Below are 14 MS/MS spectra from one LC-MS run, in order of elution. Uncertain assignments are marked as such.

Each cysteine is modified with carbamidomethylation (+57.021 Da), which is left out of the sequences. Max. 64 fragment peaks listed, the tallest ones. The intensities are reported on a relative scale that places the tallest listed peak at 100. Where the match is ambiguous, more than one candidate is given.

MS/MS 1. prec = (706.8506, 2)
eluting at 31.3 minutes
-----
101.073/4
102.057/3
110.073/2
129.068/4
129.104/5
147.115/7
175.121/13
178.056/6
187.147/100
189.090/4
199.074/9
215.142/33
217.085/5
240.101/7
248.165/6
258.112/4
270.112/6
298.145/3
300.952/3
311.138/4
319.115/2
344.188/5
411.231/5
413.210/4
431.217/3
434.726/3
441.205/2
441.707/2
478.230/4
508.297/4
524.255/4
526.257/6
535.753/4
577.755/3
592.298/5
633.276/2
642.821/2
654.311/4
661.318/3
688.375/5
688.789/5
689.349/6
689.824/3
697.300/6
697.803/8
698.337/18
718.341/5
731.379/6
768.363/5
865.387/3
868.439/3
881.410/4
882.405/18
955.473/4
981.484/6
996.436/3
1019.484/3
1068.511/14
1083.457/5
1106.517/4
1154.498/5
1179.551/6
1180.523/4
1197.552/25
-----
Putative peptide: TIESVNNQDYTK via the M+1 peak
Chance of being right: 99%
Matched intensity: 62%
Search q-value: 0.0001
Source protein: GNAT family N-acetyltransferase (RAK27_17010, A0AAW9KB32)
Measured neutral mass: 1411.687 Da (M+1 peak)
Ion assignments:
101.073	imm Q
102.057	imm E
129.104	y1-H2O
147.115	y1
187.147	a2
189.090	internal-ES-CO
199.074	internal-ES-H2O
215.142	b2
217.085	internal-ES
248.165	y2
344.188	b3
411.231	y3
413.210	b4-H2O
431.217	b4
441.707	y7++
526.257	y4
654.311	y5
768.363	y6
865.387	y7-NH3
868.439	b8-H2O
882.405	y7
981.484	y8
1068.511	y9
1179.551	y10-H2O
1180.523	y10-NH3
1197.552	y10

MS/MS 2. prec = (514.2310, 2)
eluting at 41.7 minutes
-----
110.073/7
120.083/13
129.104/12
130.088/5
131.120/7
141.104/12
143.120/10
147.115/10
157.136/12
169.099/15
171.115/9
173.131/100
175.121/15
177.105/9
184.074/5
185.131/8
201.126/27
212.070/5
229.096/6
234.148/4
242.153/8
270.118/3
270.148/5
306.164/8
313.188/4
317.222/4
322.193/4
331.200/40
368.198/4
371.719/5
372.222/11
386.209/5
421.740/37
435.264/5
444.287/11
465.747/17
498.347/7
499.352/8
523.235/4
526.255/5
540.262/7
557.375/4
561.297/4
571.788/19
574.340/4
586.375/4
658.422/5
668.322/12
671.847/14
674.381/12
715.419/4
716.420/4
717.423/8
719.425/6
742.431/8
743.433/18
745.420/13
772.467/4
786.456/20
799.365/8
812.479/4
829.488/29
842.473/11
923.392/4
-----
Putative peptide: NNMQW(+31.99)FR
Chance of being right: 40%
Measured neutral mass: 1026.447 Da
Ion assignments:
120.083	imm F
175.121	y1
212.070	b2-NH3
229.096	b2
322.193	y2
523.235	y3-NH3
540.262	y3
668.322	y4
799.365	y5

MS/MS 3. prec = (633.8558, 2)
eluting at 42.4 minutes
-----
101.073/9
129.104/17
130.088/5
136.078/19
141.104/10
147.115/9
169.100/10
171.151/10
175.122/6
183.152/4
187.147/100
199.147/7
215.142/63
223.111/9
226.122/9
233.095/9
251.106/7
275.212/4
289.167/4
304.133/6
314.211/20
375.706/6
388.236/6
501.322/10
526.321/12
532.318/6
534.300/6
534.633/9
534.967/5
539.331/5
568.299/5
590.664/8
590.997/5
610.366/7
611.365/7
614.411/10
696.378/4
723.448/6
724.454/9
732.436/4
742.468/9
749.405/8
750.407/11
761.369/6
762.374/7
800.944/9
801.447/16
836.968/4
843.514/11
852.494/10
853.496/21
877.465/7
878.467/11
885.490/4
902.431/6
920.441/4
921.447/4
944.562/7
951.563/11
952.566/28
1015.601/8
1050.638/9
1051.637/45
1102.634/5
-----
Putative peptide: YSATTQLLVNR via the M+1 peak
Chance of being right: 99%
Matched intensity: 20%
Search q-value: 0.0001
Source protein: Capsular polysaccharide biosynthesis protein CpsC (RAK27_08230, A0AAW9K8N9)
Measured neutral mass: 1265.697 Da (M+1 peak)
Ion assignments:
101.073	imm Q
136.078	imm Y
175.122	y1
223.111	a2
233.095	b2-H2O
251.106	b2
289.167	y2
304.133	b3-H2O
388.236	y3
501.322	y4
614.411	y5
742.468	y6
843.514	y7
878.467	b8
944.562	y8
1015.601	y9
1102.634	y10

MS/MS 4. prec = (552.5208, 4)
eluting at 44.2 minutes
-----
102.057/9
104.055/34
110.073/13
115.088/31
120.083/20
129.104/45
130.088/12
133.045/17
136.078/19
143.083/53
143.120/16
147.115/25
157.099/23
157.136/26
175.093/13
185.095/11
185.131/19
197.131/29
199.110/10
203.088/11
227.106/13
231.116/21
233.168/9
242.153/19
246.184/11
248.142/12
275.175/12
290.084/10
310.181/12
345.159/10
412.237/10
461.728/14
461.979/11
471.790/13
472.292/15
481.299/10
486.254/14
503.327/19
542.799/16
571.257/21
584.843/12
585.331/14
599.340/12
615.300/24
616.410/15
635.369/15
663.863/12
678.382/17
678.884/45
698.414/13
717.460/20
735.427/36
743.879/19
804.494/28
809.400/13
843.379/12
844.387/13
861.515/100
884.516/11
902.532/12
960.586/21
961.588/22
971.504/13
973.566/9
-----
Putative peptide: QFSPEMCEIIKDNTTHGAK via the M+1 peak
Chance of being right: 99%
Matched intensity: 32%
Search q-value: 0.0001
Source protein: Ethanolamine ammonia-lyase small subunit (eutC, A0AAW9JZT4)
Measured neutral mass: 2206.054 Da (M+1 peak)
Ion assignments:
102.057	imm E
104.055	imm M
110.073	imm H
120.083	imm F
129.104	y1-H2O
130.088	y1-NH3
133.045	imm C(cam)
147.115	y1
248.142	a2
275.175	y3
345.159	b3-H2O
412.237	y4
461.728	y16++++
461.979	y16++++ iso1
486.254	y9++
542.799	y10++
571.257	b5-H2O
599.340	y11++
615.300	y16+++
663.863	y12++
743.879	y13++
809.400	y14++
971.504	y9

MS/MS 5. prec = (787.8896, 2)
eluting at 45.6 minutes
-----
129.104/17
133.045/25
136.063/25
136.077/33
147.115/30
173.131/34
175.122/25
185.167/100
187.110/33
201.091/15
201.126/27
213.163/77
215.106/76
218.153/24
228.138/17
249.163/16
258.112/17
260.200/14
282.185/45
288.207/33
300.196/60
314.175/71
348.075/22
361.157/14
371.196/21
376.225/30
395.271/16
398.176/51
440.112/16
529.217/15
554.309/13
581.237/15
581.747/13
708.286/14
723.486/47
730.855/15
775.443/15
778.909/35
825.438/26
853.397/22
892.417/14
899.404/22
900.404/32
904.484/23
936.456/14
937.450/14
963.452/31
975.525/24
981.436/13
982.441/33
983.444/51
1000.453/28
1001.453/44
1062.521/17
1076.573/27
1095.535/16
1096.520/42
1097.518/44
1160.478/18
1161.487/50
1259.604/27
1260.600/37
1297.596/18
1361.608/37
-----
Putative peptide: VLSLCTGDM(+15.99)GFSAAK via the M+2 peak
Chance of being right: 99%
Matched intensity: 40%
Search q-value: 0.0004
Source protein: Serine--tRNA ligase (serS, A0AAW9K892)
Measured neutral mass: 1573.765 Da (M+2 peak)
Ion assignments:
129.104	y1-H2O
133.045	imm C(cam)
147.115	y1
185.167	a2
201.126	y2-NH3
213.163	b2
218.153	y2
282.185	b3-H2O
300.196	b3
361.157	internal-SLC
376.225	y4
395.271	b4-H2O
899.404	y9
900.404	y9 iso1
936.456	y10-CH4SO
982.441	y10-H2O
983.444	y10-H2O iso1
1000.453	y10
1001.453	y10 iso1
1160.478	y11
1161.487	y11 iso1

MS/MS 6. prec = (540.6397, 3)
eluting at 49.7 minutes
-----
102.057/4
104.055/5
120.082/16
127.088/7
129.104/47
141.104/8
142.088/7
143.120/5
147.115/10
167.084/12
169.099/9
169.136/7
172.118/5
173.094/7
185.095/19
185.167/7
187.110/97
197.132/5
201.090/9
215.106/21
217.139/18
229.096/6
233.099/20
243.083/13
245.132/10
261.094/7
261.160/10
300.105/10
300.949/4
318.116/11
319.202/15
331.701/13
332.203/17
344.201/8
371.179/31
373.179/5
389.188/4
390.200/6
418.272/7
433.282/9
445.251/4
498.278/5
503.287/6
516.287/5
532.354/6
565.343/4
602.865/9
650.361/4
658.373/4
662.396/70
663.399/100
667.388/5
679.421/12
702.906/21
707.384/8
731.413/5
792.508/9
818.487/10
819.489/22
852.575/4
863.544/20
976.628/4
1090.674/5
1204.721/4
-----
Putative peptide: DVAENGGIALFVGTKK via the M+1 peak
Chance of being right: 99%
Matched intensity: 60%
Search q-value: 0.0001
Source protein: Small ribosomal subunit protein uS2 (rpsB, A0AAW9K438)
Measured neutral mass: 1618.897 Da (M+1 peak)
Ion assignments:
102.057	imm E
120.082	imm F
129.104	y1-H2O
147.115	y1
173.094	internal-AE-CO
187.110	a2
201.090	internal-AE
215.106	b2
229.096	internal-NGG
331.701	y6-NH3++
332.203	internal-ALF
433.282	y4
532.354	y5
602.865	y12++
658.373	y13-H2O++
662.396	y6-NH3
663.399	y6-NH3 iso1
667.388	y13++
679.421	y6
702.906	y14++
792.508	y7
863.544	y8
976.628	y9
1090.674	y11
1204.721	y12

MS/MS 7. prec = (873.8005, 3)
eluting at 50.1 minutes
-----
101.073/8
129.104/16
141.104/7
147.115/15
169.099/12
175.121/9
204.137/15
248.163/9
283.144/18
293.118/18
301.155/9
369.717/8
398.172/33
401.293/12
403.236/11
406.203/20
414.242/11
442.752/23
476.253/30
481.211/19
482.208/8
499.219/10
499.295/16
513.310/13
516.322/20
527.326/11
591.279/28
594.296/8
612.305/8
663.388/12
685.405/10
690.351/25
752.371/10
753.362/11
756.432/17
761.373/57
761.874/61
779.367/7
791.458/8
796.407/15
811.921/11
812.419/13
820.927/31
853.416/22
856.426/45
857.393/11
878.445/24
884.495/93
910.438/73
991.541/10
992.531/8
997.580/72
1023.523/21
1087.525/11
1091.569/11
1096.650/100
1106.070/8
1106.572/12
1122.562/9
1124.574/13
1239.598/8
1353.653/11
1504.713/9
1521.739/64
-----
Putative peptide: KGLEVGTAQIVPANDTLGYVDGSQGK via the M+2 peak
Chance of being right: 99%
Matched intensity: 71%
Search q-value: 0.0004
Source protein: serine-type D-Ala-D-Ala carboxypeptidase (RAK27_15080, A0AAW9K5Y1)
Measured neutral mass: 2618.380 Da (M+2 peak)
Ion assignments:
101.073	imm Q
129.104	y1-H2O
141.104	b3-H2O++
147.115	y1
169.099	b2-NH3
204.137	y2
283.144	internal-PAN
301.155	internal-TAQ
369.717	b8-H2O++
398.172	internal-PAND
414.242	internal-TAQI
442.752	b9++
476.253	y5
499.219	internal-PANDT
499.295	b10++
527.326	b5
591.279	y6
612.305	internal-PANDTL
690.351	y7
752.371	y15-H2O++
756.432	b8
761.373	y15++
761.874	y15++ iso1
853.416	y8
884.495	b9
910.438	y9
997.580	b10
1023.523	y10
1091.569	b22-NH3++
1096.650	b11
1106.572	y11-H2O
1124.574	y11
1239.598	y12
1353.653	y13
1504.713	y15-NH3
1521.739	y15

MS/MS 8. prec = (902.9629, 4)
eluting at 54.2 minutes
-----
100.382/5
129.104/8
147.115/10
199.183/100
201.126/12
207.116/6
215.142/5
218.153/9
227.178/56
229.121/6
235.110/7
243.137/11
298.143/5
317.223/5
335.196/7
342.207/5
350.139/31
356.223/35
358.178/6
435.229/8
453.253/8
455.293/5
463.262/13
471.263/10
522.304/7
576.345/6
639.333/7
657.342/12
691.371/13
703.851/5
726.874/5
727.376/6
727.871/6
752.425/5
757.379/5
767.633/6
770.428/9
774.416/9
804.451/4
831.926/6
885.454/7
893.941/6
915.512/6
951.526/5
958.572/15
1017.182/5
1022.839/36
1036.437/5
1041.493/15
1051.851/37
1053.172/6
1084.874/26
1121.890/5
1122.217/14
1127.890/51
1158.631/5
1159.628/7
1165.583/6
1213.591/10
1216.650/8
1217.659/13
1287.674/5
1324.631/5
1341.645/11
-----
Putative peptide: IIEVSPNGVVDRADTTYDDFLEDKNVQEQVAK via the M+1 peak
Chance of being right: 70%
Alternative assignments: IIEVSPN(+0.98)GVVDRADTTYDDFLEDKNVQEQVAK (confidence 20%)
Source protein: ATP-binding cassette domain-containing protein (RAK27_02555, A0AAW9JV58)
Measured neutral mass: 3607.822 Da (M+1 peak)
Ion assignments under the best match:
129.104	y1-H2O
147.115	y1
199.183	a2
201.126	y2-NH3
215.142	internal-IE-CO
218.153	y2
227.178	b2
229.121	internal-EV
243.137	internal-IE
317.223	y3
342.207	internal-IEV
356.223	b3
358.178	internal-DKN
455.293	b4
522.304	y9++
774.416	y13++
831.926	y14++
1022.839	y27+++
1051.851	y28+++
1084.874	y29+++
1127.890	y30+++
1158.631	y10
1159.628	y10 iso1
1165.583	y31+++
1287.674	y11
1341.645	y23-NH3++

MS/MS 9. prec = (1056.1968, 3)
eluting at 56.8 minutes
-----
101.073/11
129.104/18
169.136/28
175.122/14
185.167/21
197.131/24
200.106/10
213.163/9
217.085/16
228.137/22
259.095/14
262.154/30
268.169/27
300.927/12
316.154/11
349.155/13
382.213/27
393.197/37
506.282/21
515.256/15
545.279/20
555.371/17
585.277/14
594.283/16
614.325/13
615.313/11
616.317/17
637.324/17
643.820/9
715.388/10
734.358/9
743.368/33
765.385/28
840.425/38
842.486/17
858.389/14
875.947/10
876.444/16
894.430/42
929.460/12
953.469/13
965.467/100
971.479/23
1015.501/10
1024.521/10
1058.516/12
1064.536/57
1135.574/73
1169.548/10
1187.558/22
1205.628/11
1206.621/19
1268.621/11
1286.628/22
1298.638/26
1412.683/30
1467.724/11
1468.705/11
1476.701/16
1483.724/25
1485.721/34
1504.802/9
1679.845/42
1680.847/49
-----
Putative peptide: EEVKEQDISEVQAPVANYAVAEQMLMSR via the M+2 peak
Chance of being right: 99%
Matched intensity: 84%
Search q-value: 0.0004
Source protein: Peptidoglycan hydrolase (RAK27_15350, A0AAW9KA68)
Measured neutral mass: 3165.569 Da (M+2 peak)
Ion assignments:
101.073	imm Q
169.136	internal-PV-CO
175.122	y1
197.131	internal-PV
200.106	internal-QA
217.085	internal-SE
228.137	internal-VQ
259.095	b2
262.154	y2
268.169	internal-APV
316.154	internal-DIS
349.155	internal-ANY
382.213	internal-PVAN
393.197	y3
506.282	y4
545.279	internal-PVANY
585.277	b10-H2O++
594.283	b10++
616.317	internal-PVANYA
637.324	y5
643.820	b11++
734.358	b13-H2O++
743.368	b6
765.385	y6
840.425	y15++
858.389	b7
875.947	y16++
876.444	y16++ iso1
894.430	y7
953.469	b8-H2O
965.467	y8
971.479	b8
1015.501	b18++
1058.516	b9
1064.536	y9
1135.574	y10
1169.548	b10-H2O
1187.558	b10
1268.621	b11-H2O
1286.628	b11
1298.638	y11
1412.683	y12
1467.724	b13-H2O
1468.705	b13-NH3
1483.724	y13
1485.721	b13
1679.845	y15
1680.847	y15 iso1

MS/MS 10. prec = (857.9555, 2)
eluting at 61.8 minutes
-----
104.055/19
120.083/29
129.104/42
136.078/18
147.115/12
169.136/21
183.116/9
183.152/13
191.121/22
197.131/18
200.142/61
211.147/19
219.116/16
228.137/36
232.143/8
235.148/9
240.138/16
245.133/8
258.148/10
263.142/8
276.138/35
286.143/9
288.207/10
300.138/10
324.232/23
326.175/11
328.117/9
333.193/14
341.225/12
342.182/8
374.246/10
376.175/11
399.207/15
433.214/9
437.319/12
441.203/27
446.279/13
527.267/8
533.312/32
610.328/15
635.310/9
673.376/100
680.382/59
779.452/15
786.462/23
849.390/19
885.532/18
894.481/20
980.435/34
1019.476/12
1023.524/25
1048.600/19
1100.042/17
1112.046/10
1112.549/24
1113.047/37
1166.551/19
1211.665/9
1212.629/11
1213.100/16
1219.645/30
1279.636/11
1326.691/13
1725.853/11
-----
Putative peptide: AFGLDYYVIPW(+15.99)VQK
Chance of being right: 70%
Measured neutral mass: 1713.896 Da
Ion assignments:
120.083	imm F
129.104	y1-H2O
136.078	imm Y
147.115	y1
191.121	a2
219.116	b2
258.148	y2-NH3
276.138	b3
286.143	internal-GLD
374.246	y3
399.207	internal-PW(+15.99)V
433.214	internal-FGLD
527.267	internal-PW(+15.99)VQ
673.376	y5
786.462	y6
885.532	y7
1048.600	y8
1211.665	y9
1326.691	y10

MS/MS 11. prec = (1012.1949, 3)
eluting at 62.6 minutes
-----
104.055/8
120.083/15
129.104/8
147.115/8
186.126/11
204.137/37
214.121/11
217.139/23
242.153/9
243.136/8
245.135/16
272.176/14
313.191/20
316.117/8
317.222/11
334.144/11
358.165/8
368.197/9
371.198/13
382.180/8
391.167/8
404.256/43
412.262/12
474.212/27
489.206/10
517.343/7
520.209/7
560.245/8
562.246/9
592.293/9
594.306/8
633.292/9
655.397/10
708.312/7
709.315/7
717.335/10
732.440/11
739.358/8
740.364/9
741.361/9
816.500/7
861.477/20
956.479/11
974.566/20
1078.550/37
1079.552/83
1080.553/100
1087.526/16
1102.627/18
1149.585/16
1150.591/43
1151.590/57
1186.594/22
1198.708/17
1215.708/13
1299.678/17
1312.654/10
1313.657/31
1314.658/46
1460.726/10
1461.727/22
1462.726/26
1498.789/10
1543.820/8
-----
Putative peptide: GAIEVGKDADMVIFDQ(+0.98)ELQLENTISLGK
Chance of being right: 55%
Alternative assignments: GAIEVGKDADMVIFDQELQLENTISLGK via the M+1 peak (confidence 35%)
Source protein: N-acetylglucosamine-6-phosphate deacetylase (nagA, A0AAW9JQN7)
Measured neutral mass: 3033.563 Da
Ion assignments under the best match:
104.055	imm M
120.083	imm F
129.104	y1-H2O
147.115	y1
186.126	y2-H2O
204.137	y2
242.153	b3
317.222	y3
371.198	b4
404.256	y4
517.343	y5
732.440	y7
861.477	y8
956.479	b10
974.566	y9
1078.550	b20-H2O++
1087.526	b11
1102.627	y10
1186.594	b12
1215.708	y11
1299.678	b13

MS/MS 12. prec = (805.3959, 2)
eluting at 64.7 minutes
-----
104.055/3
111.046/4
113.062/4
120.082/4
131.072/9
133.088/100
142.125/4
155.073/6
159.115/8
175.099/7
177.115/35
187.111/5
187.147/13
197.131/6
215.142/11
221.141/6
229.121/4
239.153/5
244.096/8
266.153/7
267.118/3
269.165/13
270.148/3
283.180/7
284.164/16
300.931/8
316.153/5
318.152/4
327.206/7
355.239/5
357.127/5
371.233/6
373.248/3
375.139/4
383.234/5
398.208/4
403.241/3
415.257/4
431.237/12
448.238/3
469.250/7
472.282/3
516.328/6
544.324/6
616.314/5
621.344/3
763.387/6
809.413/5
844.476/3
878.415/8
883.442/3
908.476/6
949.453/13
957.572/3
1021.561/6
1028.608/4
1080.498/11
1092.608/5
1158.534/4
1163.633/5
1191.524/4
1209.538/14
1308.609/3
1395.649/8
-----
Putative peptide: LTSVEMADFFAEHI
Chance of being right: 99%
Matched intensity: 31%
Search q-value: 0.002
Source protein: Prolyl oligopeptidase family serine peptidase (RAK27_17360, A0AAW9K6V8)
Measured neutral mass: 1608.777 Da
Ion assignments:
104.055	imm M
120.082	imm F
187.147	a2
197.131	b2-H2O
215.142	b2
269.165	y2
284.164	b3-H2O
316.153	internal-SVE
383.234	b4-H2O
398.208	y3
469.250	y4
616.314	y5
763.387	y6
878.415	y7
949.453	y8
1080.498	y9
1191.524	y10-H2O
1209.538	y10
1308.609	y11
1395.649	y12

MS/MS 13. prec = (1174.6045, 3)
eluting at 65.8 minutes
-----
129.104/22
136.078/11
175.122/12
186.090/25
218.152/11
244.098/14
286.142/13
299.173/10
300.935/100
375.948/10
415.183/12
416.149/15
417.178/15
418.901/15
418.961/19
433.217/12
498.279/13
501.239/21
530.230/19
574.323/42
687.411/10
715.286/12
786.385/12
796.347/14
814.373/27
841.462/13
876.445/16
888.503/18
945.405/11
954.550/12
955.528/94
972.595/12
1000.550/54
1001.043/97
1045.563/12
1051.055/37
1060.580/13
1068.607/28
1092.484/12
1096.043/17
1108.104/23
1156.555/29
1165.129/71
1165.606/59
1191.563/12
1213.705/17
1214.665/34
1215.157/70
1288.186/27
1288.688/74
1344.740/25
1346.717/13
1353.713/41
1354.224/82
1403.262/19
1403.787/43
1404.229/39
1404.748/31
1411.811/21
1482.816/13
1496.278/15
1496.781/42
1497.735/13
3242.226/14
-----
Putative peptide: GQDDLGEVMFVDLTPETTQVEKDATLIGVEAAK via the M+2 peak
Chance of being right: 90%
Matched intensity: 59%
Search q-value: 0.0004
Source protein: Glycine cleavage system protein H (RAK27_00460, A0AAW9K459)
Measured neutral mass: 3520.792 Da (M+2 peak)
Ion assignments:
129.104	y1-H2O
186.090	b2
218.152	y2
286.142	internal-DLG
416.149	b4
574.323	y6
687.411	y7
715.286	b7
796.347	b8-H2O
814.373	b8
945.405	b9
954.550	y10-H2O
955.528	y10-NH3
972.595	y10
1000.550	y19++
1001.043	y19++ iso1
1051.055	y20++
1092.484	b10
1165.129	y22++
1191.563	b11
1214.665	y23++
1215.157	y23++ iso1
1288.186	y24++
1288.688	y24++ iso1
1344.740	y13
1353.713	y25++
1354.224	y25++ iso1
1403.262	y26++
1496.278	y28++
1496.781	y28++ iso1

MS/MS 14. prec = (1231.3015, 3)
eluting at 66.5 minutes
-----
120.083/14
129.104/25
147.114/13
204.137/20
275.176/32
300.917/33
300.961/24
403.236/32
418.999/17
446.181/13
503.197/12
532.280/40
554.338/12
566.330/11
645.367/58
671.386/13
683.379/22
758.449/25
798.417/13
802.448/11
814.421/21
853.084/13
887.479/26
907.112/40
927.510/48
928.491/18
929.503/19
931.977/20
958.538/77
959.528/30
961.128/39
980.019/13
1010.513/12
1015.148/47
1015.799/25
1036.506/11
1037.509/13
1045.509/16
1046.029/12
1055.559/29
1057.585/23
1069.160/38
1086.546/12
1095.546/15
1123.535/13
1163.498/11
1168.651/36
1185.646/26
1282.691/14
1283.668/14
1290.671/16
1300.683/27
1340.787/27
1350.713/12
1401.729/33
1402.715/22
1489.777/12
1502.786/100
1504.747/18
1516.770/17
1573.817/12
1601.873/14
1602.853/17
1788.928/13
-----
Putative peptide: KSPQLEMIQLNSFGCGLDAVTTDQVAEILEQAGK via the M+1 peak
Chance of being right: 99%
Matched intensity: 59%
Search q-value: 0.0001
Source protein: Acyl-CoA dehydratase activase-related protein (RAK27_08975, A0AAW9JT65)
Measured neutral mass: 3690.883 Da (M+1 peak)
Ion assignments:
120.083	imm F
129.104	y1-H2O
147.114	y1
204.137	y2
275.176	y3
403.236	y4
532.280	y5
554.338	b5
645.367	y6
683.379	b6
758.449	y7
814.421	b7
887.479	y8
927.510	b8
958.538	y9
1036.506	b19-H2O++
1045.509	b19++
1055.559	b9
1057.585	y10
1086.546	b20-NH3++
1168.651	b10
1185.646	y11
1282.691	b11
1283.668	y12-NH3
1300.683	y12
1401.729	y13
1402.715	b26++
1502.786	y14
1504.747	y28++
1516.770	b13
1573.817	b14
1601.873	y15

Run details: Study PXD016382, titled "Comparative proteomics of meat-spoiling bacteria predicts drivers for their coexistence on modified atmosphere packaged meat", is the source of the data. Recorded for this sample: material: bacterial cells; medium: meat simulation medium; time: exponential growth phase. The digestion used trypsin. Spectra from Q Exactive HF-X, fragmentation method HCD.